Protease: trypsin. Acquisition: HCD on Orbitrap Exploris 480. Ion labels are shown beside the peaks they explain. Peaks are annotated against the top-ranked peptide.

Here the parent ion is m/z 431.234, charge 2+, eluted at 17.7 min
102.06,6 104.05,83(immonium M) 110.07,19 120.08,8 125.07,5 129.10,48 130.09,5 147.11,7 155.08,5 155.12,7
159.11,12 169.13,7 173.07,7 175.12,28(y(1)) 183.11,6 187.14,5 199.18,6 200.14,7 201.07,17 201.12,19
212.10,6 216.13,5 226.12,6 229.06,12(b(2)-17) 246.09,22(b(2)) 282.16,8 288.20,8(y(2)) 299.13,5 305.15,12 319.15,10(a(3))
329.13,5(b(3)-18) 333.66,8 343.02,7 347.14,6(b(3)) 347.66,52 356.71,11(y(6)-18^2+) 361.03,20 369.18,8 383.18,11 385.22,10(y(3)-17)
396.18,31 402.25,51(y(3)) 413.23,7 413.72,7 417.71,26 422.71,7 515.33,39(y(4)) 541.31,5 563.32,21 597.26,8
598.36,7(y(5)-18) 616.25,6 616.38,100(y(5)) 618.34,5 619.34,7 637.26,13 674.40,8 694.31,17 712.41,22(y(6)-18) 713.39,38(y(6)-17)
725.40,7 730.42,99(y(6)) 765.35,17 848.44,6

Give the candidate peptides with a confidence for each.
1) MNTINIR: high

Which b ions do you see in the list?
b2 and b3.